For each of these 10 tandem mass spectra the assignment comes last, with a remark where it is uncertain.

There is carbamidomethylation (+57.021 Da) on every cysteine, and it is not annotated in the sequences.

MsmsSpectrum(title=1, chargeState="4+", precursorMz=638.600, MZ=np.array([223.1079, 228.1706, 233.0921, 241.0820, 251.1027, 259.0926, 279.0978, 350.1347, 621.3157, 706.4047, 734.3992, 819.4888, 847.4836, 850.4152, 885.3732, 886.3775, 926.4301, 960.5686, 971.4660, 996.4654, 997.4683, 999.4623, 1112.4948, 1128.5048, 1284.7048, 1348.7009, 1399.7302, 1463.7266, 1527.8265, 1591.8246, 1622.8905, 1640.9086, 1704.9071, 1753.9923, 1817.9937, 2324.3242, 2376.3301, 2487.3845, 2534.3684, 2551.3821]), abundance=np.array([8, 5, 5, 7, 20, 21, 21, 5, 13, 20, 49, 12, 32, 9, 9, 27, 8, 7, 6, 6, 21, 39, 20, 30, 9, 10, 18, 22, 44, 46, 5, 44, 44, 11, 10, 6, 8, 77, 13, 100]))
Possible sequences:
1. YGRPFLIIKDQDRKSRLM(ox)GLE (prob. 90%)
Matched intensity: 57%; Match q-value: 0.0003; Species: Homo sapiens; Order not fixed by the main ion series: Y1-F5, Q11-S15, R16-E21
Assigned peaks:
1348.7009  y11+
1463.7266  y12+
1591.8246  y13+
1704.9071  y14+
621.3157  b5+
734.3992  b6+
847.4836  b7+
960.5686  b8+
1817.9937  b15+
1284.7048  y11-CH4SO+
1399.7302  y12-CH4SO+
1527.8265  y13-CH4SO+
1640.9086  y14-CH4SO+
1753.9923  y15-CH4SO+
2324.3242  y20-CH4SO+
706.4047  a6+
819.4888  a7+
2551.3821  prec+

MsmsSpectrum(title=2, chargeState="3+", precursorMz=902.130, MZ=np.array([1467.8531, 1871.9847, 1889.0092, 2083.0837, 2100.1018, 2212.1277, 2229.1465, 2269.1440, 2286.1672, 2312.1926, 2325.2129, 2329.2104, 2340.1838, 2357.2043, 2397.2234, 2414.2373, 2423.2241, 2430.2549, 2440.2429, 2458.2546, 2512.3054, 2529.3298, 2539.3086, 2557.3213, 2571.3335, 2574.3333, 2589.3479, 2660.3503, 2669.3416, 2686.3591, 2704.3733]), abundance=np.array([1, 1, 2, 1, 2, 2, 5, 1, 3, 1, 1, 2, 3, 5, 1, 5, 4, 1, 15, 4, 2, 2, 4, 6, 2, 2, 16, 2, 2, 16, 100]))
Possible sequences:
1. DGGIIRRTKRKGEGYSNPNEGATVE (prob. 90%)
Matched intensity: 83%; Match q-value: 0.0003; Species: Homo sapiens; Order not fixed by the main ion series: G2-E13, G14-N17, P18-N19
Assigned peaks:
2589.3479  y24+
1467.8531  b13+
1889.0092  b17+
2100.1018  b19+
2229.1465  b20+
2286.1672  b21+
2357.2043  b22+
2458.2546  b23+
2557.3213  b24+
2571.3335  y24-H2O+
1871.9847  b17-NH3+
2083.0837  b19-NH3+
2212.1277  b20-NH3+
2269.1440  b21-NH3+
2340.1838  b22-NH3+
2440.2429  b23-H2O+
2539.3086  b24-H2O+
2329.2104  a22+
2430.2549  a23+
2529.3298  a24+
2704.3733  prec+

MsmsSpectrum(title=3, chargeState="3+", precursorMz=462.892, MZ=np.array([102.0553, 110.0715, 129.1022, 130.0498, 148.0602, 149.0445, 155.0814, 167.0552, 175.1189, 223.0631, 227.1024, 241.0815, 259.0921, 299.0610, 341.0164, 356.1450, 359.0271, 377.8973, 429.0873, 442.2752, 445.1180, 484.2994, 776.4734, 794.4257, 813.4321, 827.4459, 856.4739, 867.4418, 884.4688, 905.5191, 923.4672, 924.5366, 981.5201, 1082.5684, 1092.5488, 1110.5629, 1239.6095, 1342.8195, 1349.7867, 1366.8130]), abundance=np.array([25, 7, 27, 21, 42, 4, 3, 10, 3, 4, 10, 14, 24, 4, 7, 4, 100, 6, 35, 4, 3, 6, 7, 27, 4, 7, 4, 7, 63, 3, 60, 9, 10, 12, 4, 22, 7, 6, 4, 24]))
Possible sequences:
1. KSQRAGAAGGPEEE (prob. 90%)
Matched intensity: 39%; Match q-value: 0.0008; Species: Homo sapiens; Order not fixed by the main ion series: K1-G9
Assigned peaks:
148.0602  y1+
827.4459  b9+
884.4688  b10+
981.5201  b11+
1110.5629  b12+
1239.6095  b13+
130.0498  y1-H2O+
259.0921  y2-H2O+
867.4418  b10-NH3+
1092.5488  b12-H2O+
856.4739  a10+
1082.5684  a12+
356.1450  int(PEE)
102.0553  Imm-E

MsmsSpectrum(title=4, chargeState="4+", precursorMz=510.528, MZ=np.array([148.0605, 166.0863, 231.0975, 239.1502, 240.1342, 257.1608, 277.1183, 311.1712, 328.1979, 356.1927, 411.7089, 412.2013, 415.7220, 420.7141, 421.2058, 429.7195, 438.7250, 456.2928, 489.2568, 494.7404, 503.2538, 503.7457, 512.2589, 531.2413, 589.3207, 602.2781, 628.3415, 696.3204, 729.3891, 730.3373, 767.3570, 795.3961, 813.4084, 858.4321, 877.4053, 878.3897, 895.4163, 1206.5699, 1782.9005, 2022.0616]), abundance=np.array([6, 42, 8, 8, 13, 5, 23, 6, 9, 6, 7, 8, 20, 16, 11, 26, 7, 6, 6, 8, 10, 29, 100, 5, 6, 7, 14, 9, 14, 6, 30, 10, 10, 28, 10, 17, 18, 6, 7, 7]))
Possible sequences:
1. KKAGSGKNDHAEKVAEKLE (prob. 60%)
Assigned peaks:
148.0605  y1+
589.3207  y5+
1782.9005  y17+
1206.5699  b12-NH3+

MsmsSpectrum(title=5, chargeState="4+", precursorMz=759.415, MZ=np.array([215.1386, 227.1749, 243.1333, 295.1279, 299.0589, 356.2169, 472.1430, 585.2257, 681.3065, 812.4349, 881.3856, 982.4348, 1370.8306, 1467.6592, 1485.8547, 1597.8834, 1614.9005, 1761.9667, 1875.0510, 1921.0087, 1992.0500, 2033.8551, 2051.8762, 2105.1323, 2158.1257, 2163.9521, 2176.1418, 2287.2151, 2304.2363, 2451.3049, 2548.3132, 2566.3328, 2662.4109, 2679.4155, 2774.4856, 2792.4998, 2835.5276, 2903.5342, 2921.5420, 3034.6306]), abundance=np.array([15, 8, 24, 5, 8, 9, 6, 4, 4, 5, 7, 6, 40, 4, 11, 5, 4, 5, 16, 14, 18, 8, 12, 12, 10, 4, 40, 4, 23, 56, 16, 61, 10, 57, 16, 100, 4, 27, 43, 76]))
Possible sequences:
1. IELLDFKGEDLFEDGGIIRRTKRKGE (prob. 90%)
Matched intensity: 85%; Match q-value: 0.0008; Species: Homo sapiens; Order not fixed by the main ion series: G8-D10, G15-E26
Assigned peaks:
1370.8306  y12+
1485.8547  y13+
1614.9005  y14+
1761.9667  y15+
1875.0510  y16+
2176.1418  y19+
2304.2363  y20+
2451.3049  y21+
2566.3328  y22+
2679.4155  y23+
2792.4998  y24+
2921.5420  y25+
243.1333  b2+
356.2169  b3+
1597.8834  y14-NH3+
2158.1257  y19-H2O+
2287.2151  y20-NH3+
2548.3132  y22-H2O+
2662.4109  y23-NH3+
2774.4856  y24-H2O+
2903.5342  y25-H2O+
215.1386  a2+
3034.6306  prec+
227.1749  int(LL)

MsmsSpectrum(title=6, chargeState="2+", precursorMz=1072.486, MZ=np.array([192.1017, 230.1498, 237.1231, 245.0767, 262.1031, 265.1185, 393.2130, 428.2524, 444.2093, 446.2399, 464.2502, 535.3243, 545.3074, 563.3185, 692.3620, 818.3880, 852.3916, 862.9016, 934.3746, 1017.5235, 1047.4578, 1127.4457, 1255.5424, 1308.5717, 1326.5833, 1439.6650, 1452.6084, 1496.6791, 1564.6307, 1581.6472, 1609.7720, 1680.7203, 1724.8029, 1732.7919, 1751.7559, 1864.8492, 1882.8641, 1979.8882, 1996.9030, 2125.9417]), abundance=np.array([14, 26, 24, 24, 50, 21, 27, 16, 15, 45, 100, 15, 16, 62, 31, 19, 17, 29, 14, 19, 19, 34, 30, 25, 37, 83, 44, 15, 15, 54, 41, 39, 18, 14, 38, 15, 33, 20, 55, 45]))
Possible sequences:
1. YTKAVECCDKALGLDSANE (prob. 99%)
Matched intensity: 90%; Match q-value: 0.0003; Species: Homo sapiens; Order not fixed by the main ion series: Y1-T2, C8-D9, S16-A17
Assigned peaks:
262.1031  y2+
818.3880  y8+
1017.5235  y10+
1452.6084  y13+
1581.6472  y14+
1680.7203  y15+
1751.7559  y16+
265.1185  b2+
393.2130  b3+
464.2502  b4+
563.3185  b5+
692.3620  b6+
852.3916  b7+
1127.4457  b9+
1255.5424  b10+
1326.5833  b11+
1439.6650  b12+
1496.6791  b13+
1609.7720  b14+
1724.8029  b15+
862.9016  b15++
1882.8641  b17+
1996.9030  b18+
245.0767  y2-NH3+
1564.6307  y14-NH3+
446.2399  b4-H2O+
545.3074  b5-H2O+
1308.5717  b11-H2O+
1864.8492  b17-H2O+
1979.8882  b18-NH3+
237.1231  a2+
535.3243  a5+
230.1498  int(TK)
428.2524  int(KAVE)

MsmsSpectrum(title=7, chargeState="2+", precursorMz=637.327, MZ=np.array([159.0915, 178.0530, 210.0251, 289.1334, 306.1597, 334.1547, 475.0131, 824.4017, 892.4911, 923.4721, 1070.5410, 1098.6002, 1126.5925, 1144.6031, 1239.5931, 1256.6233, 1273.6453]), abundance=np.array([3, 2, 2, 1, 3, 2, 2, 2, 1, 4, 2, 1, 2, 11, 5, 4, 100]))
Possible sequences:
1. WFVFRRYAE (prob. 90%)
Matched intensity: 82%; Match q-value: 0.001; Species: Homo sapiens; Order not fixed by the main ion series: W1-F2, V3-R6, Y7-A8
Assigned peaks:
334.1547  b2+
892.4911  b6+
1126.5925  b8+
824.4017  y6-NH3+
923.4721  y7-NH3+
1070.5410  y8-NH3+
306.1597  a2+
1098.6002  a8+
1273.6453  prec+
159.0915  Imm-W

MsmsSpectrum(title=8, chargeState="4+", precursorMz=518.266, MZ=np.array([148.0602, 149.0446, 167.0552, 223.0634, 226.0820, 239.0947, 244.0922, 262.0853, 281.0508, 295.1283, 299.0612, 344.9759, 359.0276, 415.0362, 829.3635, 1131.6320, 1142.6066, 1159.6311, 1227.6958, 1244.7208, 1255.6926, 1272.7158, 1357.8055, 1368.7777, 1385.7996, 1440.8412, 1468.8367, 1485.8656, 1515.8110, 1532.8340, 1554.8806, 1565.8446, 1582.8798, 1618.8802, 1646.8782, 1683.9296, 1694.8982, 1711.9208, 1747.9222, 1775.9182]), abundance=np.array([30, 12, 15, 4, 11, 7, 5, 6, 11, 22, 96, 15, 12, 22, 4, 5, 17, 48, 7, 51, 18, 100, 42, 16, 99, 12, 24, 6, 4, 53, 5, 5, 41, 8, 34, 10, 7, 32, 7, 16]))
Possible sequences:
1. KGLYRRGEAQLLM(ox)NEFE (prob. 90%)
Matched intensity: 73%; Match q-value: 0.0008; Species: Homo sapiens; Order not fixed by the main ion series: K1-Q10
Assigned peaks:
148.0602  y1+
295.1283  y2+
1159.6311  b10+
1272.7158  b11+
1385.7996  b12+
1532.8340  b13+
1646.8782  b14+
1775.9182  b15+
1142.6066  b10-NH3+
1255.6926  b11-NH3+
1368.7777  b12-NH3+
1468.8367  b13-CH4SO+
1515.8110  b13-NH3+
1582.8798  b14-CH4SO+
1711.9208  b15-CH4SO+
1131.6320  a10+
1244.7208  a11+
1357.8055  a12+
1618.8802  a14+
1747.9222  a15+
226.0820  int(NE-H2O)
244.0922  int(NE)
262.0853  int(M(ox)N)

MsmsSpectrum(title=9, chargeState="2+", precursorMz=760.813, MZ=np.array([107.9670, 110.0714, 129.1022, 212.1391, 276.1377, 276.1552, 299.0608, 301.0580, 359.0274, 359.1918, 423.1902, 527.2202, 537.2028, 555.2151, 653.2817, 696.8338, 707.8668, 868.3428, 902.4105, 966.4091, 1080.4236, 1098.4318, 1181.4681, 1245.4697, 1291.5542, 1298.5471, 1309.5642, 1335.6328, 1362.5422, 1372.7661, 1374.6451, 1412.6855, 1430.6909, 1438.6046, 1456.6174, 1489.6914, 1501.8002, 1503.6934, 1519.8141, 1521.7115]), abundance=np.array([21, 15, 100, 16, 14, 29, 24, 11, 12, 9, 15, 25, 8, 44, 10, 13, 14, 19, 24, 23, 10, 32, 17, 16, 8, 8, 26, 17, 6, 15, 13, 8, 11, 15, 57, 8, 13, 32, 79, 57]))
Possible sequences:
1. ASSGDHPTDTEM(ox)KE (prob. 90%)
Matched intensity: 37%; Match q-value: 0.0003; Species: Homo sapiens; Order not fixed by the main ion series: A1-S2, S3-H6, P7-D9, T10-E11, K13-E14
Assigned peaks:
276.1552  y2+
423.1902  y3+
653.2817  y5+
966.4091  y8+
1362.5422  y12+
555.2151  b6+
868.3428  b9+
1098.4318  b11+
1245.4697  b12+
359.1918  y3-CH4SO+
902.4105  y8-CH4SO+
1298.5471  y12-CH4SO+
537.2028  b6-H2O+
1080.4236  b11-H2O+
1181.4681  b12-CH4SO+
1309.5642  b13-CH4SO+
527.2202  a6+
110.0714  Imm-H

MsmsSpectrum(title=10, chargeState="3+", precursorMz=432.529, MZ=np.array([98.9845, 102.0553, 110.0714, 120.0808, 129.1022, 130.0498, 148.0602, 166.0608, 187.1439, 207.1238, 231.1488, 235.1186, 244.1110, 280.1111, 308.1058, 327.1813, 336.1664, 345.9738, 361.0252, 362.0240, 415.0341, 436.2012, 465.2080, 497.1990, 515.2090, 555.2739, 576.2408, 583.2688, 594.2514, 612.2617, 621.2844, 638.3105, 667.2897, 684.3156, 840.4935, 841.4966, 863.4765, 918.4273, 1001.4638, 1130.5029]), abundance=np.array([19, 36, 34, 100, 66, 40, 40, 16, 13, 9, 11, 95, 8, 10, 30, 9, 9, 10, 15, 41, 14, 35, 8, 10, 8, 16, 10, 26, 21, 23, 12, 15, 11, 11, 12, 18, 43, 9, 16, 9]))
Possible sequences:
1. KFCFTPHTEE (prob. 99%)
Matched intensity: 65%; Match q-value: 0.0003; Species: Homo sapiens; Order not fixed by the main ion series: K1-C3, T8-E9
Assigned peaks:
148.0602  y1+
515.2090  y4+
612.2617  y5+
436.2012  b3+
583.2688  b4+
684.3156  b5+
918.4273  b7+
130.0498  y1-H2O+
497.1990  y4-H2O+
594.2514  y5-H2O+
667.2897  b5-NH3+
1001.4638  b8-H2O+
1130.5029  b9-H2O+
555.2739  a4+
207.1238  int(PH-CO)
235.1186  int(PH)
280.1111  int(FC-CO)
308.1058  int(FC)
336.1664  int(TPH)
465.2080  int(PHTE)
102.0553  Imm-E
110.0714  Imm-H
120.0808  Imm-F

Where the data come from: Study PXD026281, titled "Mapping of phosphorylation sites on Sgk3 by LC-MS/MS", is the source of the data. Sample: Homo sapiens. The study maps phosphorylation sites on recombinant human Sgk3 kinase purified from two expression hosts, insect Sf9 cells and human HEK 293T cells, to check stimulation loop, turn motif and hydrophobic motif phosphorylation. Each purified protein was digested with GluC and analysed by LC-MS/MS. Digestion was done with Glu-C. Mass spectrometer used: Q Exactive. The peak lists were processed by MaxQuant, which moves fragments of known charge to their 1+ m/z.